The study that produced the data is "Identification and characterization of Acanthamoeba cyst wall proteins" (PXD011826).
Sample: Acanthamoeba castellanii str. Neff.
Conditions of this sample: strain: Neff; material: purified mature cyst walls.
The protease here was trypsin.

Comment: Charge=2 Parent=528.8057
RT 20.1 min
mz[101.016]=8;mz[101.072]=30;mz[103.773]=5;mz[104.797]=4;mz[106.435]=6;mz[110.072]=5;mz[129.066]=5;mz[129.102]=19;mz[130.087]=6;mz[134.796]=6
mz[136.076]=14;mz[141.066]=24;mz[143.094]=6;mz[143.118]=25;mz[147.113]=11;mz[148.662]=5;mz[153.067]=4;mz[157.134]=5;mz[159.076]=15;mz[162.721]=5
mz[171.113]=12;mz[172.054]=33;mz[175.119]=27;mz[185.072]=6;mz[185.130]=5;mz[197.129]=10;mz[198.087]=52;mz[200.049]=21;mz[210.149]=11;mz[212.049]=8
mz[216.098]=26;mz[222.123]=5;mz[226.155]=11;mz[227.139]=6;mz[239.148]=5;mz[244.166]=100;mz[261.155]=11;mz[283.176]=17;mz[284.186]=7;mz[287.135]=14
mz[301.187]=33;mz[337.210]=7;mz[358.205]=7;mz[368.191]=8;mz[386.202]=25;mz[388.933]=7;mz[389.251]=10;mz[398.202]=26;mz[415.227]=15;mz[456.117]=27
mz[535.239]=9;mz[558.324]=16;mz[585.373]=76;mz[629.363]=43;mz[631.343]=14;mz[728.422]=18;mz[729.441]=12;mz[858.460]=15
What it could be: {"GTGLVASQVPK": "99%"}
Mods: none | Theoretical neutral mass: 1055.5975 Da | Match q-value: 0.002 | Protein match: Small ribosomal subunit protein uS5 (ACA1_048210, L8GFS4) | Position in protein: 156-166 | Species: Acanthamoeba castellanii
Labelled peaks:
mz[101.016]=8 "unassigned";mz[101.072]=30 "Imm-Q";mz[103.773]=5 "unassigned";mz[104.797]=4 "unassigned";mz[106.435]=6 "unassigned";mz[110.072]=5 "unassigned";mz[129.066]=5 "unassigned";mz[129.102]=19 "y1-H2O";mz[130.087]=6 "y1-NH3";mz[134.796]=6 "unassigned"
mz[136.076]=14 "unassigned";mz[141.066]=24 "b2-H2O";mz[143.094]=6 "unassigned";mz[143.118]=25 "unassigned";mz[147.113]=11 "y1";mz[148.662]=5 "unassigned";mz[153.067]=4 "unassigned";mz[157.134]=5 "unassigned";mz[159.076]=15 "b2";mz[162.721]=5 "unassigned"
mz[171.113]=12 "unassigned";mz[172.054]=33 "unassigned";mz[175.119]=27 "unassigned";mz[185.072]=6 "unassigned";mz[185.130]=5 "unassigned";mz[197.129]=10 "unassigned";mz[198.087]=52 "b3-H2O";mz[200.049]=21 "unassigned";mz[210.149]=11 "unassigned";mz[212.049]=8 "unassigned"
mz[216.098]=26 "b3";mz[222.123]=5 "unassigned";mz[226.155]=11 "y2-H2O";mz[227.139]=6 "y2-NH3";mz[239.148]=5 "unassigned";mz[244.166]=100 "y2";mz[261.155]=11 "unassigned";mz[283.176]=17 "unassigned";mz[284.186]=7 "unassigned";mz[287.135]=14 "ASQ internal"
mz[301.187]=33 "unassigned";mz[337.210]=7 "unassigned";mz[358.205]=7 "unassigned";mz[368.191]=8 "unassigned";mz[386.202]=25 "VASQ internal";mz[388.933]=7 "unassigned";mz[389.251]=10 "unassigned";mz[398.202]=26 "unassigned";mz[415.227]=15 "unassigned";mz[456.117]=27 "unassigned"
mz[535.239]=9 "unassigned";mz[558.324]=16 "y5";mz[585.373]=76 "unassigned";mz[629.363]=43 "y6";mz[631.343]=14 "unassigned";mz[728.422]=18 "unassigned";mz[729.441]=12 "unassigned";mz[858.460]=15 "unassigned"